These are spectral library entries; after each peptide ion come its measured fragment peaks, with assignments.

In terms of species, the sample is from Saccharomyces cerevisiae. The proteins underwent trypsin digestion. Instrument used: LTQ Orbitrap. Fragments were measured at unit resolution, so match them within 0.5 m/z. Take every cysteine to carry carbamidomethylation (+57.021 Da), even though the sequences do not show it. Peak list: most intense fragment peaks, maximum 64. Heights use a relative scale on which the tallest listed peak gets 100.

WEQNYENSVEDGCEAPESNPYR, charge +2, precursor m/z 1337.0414
peak 435.3 7 y3
peak 549.3 5 y4
peak 636.3 15 y5
peak 721.4 3 b5
peak 833.3 3 b6-NH3
peak 862.5 100 y7
peak 863.4 13 y7 13C
peak 933.5 37 y8
peak 934.5 3 y8 13C
peak 946.5 3
peak 947.5 4 b7-NH3
peak 964.4 4 b7
peak 1034.3 4 b8-NH3
peak 1062.5 14 y9
peak 1063.5 3 y9 13C
peak 1114.4 3
peak 1115.5 6 y19^2
peak 1116.5 4
peak 1123.5 13
peak 1132.5 5 b9-H2O
peak 1133.5 5
peak 1150.5 7 b9
peak 1170.8 5
peak 1179.4 6 y20^2
peak 1222.5 6 y10
peak 1261.5 4
peak 1262.5 4
peak 1279.6 68 y11 or b10
peak 1280.8 8
peak 1293.4 8
peak 1294.5 6
peak 1305.9 3
peak 1310.7 4
peak 1318.9 9
peak 1319.7 45
peak 1320.6 9
peak 1376.5 6
peak 1377.6 4
peak 1394.5 43 y12
peak 1395.6 12 y12 13C
peak 1505.5 8 y13-H2O
peak 1506.5 4
peak 1523.6 42 y13
peak 1524.5 8 y13 13C
peak 1593.5 3 b13-H2O
peak 1622.6 12 y14
peak 1709.7 17 y15
peak 1710.7 5 y15 13C
peak 1722.5 4 b14-H2O
peak 1723.5 4
peak 1740.5 9 b14
peak 1775.6 3
peak 1776.6 8
peak 1777.6 6
peak 1793.5 13 b15-H2O
peak 1794.6 17 b15-NH3
peak 1795.6 4 b15-NH3 13C
peak 1811.5 28 b15
peak 1812.6 8 b15 13C
peak 1823.7 19 y16
peak 1824.7 6 y16 13C
peak 1935.7 3 y17-NH3
peak 1952.7 13 y17
peak 1953.8 4 y17 13C
Match probability: 0.99

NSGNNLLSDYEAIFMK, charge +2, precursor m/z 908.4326
peak 425.4 44 y3
peak 494.0 9
peak 538.3 13 y4
peak 549.3 10
peak 566.3 16
peak 582.9 17
peak 583.6 13
peak 609.3 10 y5
peak 662.5 12
peak 678.5 9
peak 679.5 14
peak 696.4 19 b7-NH3
peak 700.4 8
peak 713.4 10 b7
peak 738.6 9 y6
peak 748.8 17
peak 766.8 8
peak 779.5 8 y13^2
peak 793.9 16
peak 799.6 12
peak 800.5 8
peak 803.4 16
peak 804.6 8
peak 813.3 8
peak 824.3 11
peak 825.5 9
peak 863.4 31
peak 864.4 24
peak 867.8 9
peak 871.3 8
peak 872.2 28
peak 873.1 12
peak 876.7 40
peak 877.6 15
peak 881.1 18
peak 882.2 12
peak 885.4 82
peak 886.3 69
peak 887.5 13
peak 889.7 73
peak 890.5 55
peak 891.2 43
peak 892.4 79
peak 895.9 9
peak 898.5 12
peak 992.6 8
peak 994.7 21
peak 997.6 15
peak 998.6 12
peak 1016.4 25 y8
peak 1096.7 14
peak 1103.5 100 y9
peak 1138.2 8
peak 1167.1 11
peak 1173.6 10
peak 1216.6 84 y10
peak 1242.6 11
peak 1261.3 9
peak 1329.7 21 y11
peak 1374.0 18
peak 1374.7 13
peak 1391.7 45 b13
peak 1443.8 14 y12
peak 1495.8 12
Match probability: 0.99

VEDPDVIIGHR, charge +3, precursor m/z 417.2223
peak 175.1 3 y1
peak 183.2 1
peak 201.3 8 a2
peak 229.1 10 b2
peak 241.9 3 y4^2
peak 298.2 3 y5^2
peak 312.3 1
peak 328.3 2
peak 342.1 1
peak 344.2 3 b3
peak 347.9 6 y6^2
peak 369.3 15 y3
peak 370.3 2 y3 13C
peak 371.6 1
peak 379.3 1
peak 380.9 2
peak 382.2 2
peak 387.1 2
peak 392.9 2
peak 393.6 1
peak 398.3 2
peak 399.1 4
peak 400.2 1
peak 402.2 2
peak 405.1 3
peak 407.6 14
peak 408.5 4
peak 445.1 1
peak 453.9 24 y8^2
peak 482.4 14 y4
peak 483.4 3 y4 13C
peak 502.5 4 y9-H2O^2
peak 511.5 100 y9^2
peak 512.6 1
peak 552.3 1
peak 556.1 3 b5
peak 567.0 9 y10-H2O^2
peak 576.0 28 y10^2
peak 595.5 3 y5
peak 655.3 8 b6
peak 656.5 1 b6 13C
peak 694.6 1
peak 768.4 5 b7
peak 769.5 2 b7 13C
Match probability: 0.99

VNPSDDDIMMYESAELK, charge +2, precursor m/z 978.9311
peak 435.2 1
peak 530.3 1
peak 547.1 1
peak 547.9 1
peak 625.1 1
peak 633.4 1
peak 634.4 1
peak 660.6 1
peak 676.4 3 y6
peak 677.5 2 y6 13C
peak 678.4 4
peak 724.4 2
peak 725.4 1
peak 777.9 1
peak 779.1 1
peak 799.4 1
peak 821.7 1
peak 839.5 6
peak 840.5 4
peak 850.1 3
peak 856.3 3 b8
peak 857.5 2 b8 13C
peak 863.6 6 y15-H2O^2
peak 864.4 3
peak 871.8 2
peak 872.8 100 y15^2
peak 873.9 1
peak 892.2 2
peak 914.6 1
peak 920.5 1
peak 935.7 2
peak 936.6 11
peak 955.5 2
peak 961.6 16
peak 962.5 19
peak 967.6 2
peak 970.4 2
peak 1095.6 2
peak 1101.4 8
peak 1102.4 6
peak 1103.9 1
peak 1105.0 1
peak 1118.6 3 b10
peak 1120.5 1
peak 1213.3 2
peak 1214.5 1
peak 1215.6 2
peak 1224.7 2
peak 1281.2 2
peak 1282.6 1
peak 1314.8 1
peak 1325.6 3
peak 1329.6 2 y11
peak 1428.5 1
peak 1444.6 3 y12
peak 1445.6 2 y12 13C
peak 1560.6 1
peak 1598.3 1
peak 1683.9 1
peak 1697.7 2 b15
peak 1698.7 2 b15 13C
peak 1743.8 1
peak 1744.8 4
peak 1811.6 2
Match probability: 0.99

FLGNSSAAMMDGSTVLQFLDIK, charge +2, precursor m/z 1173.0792
peak 635.4 38 y5
peak 660.3 11 b7-NH3
peak 713.5 10
peak 730.5 10 b8-H2O
peak 731.5 19 b8-NH3
peak 745.5 8 y6-H2O
peak 746.5 9
peak 763.5 30 y6
peak 844.3 12
peak 861.4 11 b9-H2O
peak 862.4 22 b9-NH3
peak 876.6 98 y7
peak 877.7 8 y7 13C
peak 879.4 13 b9
peak 910.5 8
peak 929.4 8
peak 975.7 43 y8
peak 992.5 9 b10-H2O
peak 993.4 33 b10-NH3
peak 1010.6 16 b10
peak 1034.3 12
peak 1043.1 17 y20^2
peak 1076.6 32 y9
peak 1090.8 8
peak 1108.5 10 b11-NH3
peak 1125.5 45 b11
peak 1129.2 9
peak 1146.2 10
peak 1155.1 35
peak 1155.9 22
peak 1220.7 82 y11
peak 1221.8 11 y11 13C
peak 1251.5 9 b13-H2O
peak 1335.1 14
peak 1335.8 75 y12
peak 1336.9 12 y12 13C
peak 1338.4 11
peak 1433.7 15
peak 1434.6 12
peak 1448.6 8 y13-H2O
peak 1451.7 19 b15-H2O
peak 1452.6 12
peak 1466.8 100 y13
peak 1467.9 11 y13 13C
peak 1469.5 19 b15
peak 1564.6 15 b16-H2O
peak 1565.6 10 b16-H2O 13C
peak 1582.6 20 b16
peak 1597.8 77 y14
peak 1598.8 15 y14 13C
peak 1668.7 65 y15
peak 1669.8 12 y15 13C
peak 1692.5 13
peak 1693.6 15 b17-NH3
peak 1710.7 27 b17
peak 1739.8 25 y16
peak 1827.0 21 y17
peak 1839.7 10 b18-H2O
peak 1840.8 8
peak 1857.7 12 b18
peak 1913.8 11 y18
peak 1952.8 12
peak 1953.9 8
peak 1970.9 23 b19
Match probability: 0.99

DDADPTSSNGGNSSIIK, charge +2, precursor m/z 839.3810
peak 417.1 11 b4
peak 613.2 8
peak 615.4 7 b6
peak 622.3 20 y13-H2O^2
peak 623.0 10
peak 631.4 100 y13^2
peak 637.4 15
peak 679.8 3
peak 688.9 20 y14^2
peak 702.4 10 b7
peak 706.5 3
peak 715.6 5
peak 718.4 8 y7
peak 724.4 10 y15^2
peak 733.5 4
peak 764.5 3
peak 767.4 7
peak 771.0 6
peak 775.5 14 y8
peak 780.7 4
peak 781.9 10 y16^2
peak 782.6 5
peak 789.1 10 b8
peak 790.2 4 b8 13C
peak 793.7 3
peak 794.7 3
peak 795.4 8
peak 796.4 8
peak 797.4 4
peak 798.5 3
peak 803.0 6
peak 806.0 8
peak 812.3 7
peak 813.0 10
peak 814.0 6
peak 815.0 5
peak 817.2 9
peak 820.4 6
peak 821.5 65
peak 822.5 17
peak 827.5 7
peak 829.9 6
peak 830.7 9 precursor-H2O^2
peak 889.6 16 y9
peak 903.1 6 b9
peak 910.4 5
peak 948.7 4
peak 960.3 3 b10
peak 976.4 27 y10
peak 1048.5 5
peak 1063.5 22 y11
peak 1113.6 4 b12-H2O
peak 1115.5 3
peak 1129.1 3
peak 1131.5 3 b12
peak 1164.5 6 y12
peak 1218.3 5 b13
peak 1244.6 8 y13-NH3
peak 1261.7 53 y13
peak 1273.5 5
peak 1376.6 5 y14
peak 1405.4 4
peak 1514.4 4
peak 1531.5 14 b16
Match probability: 0.99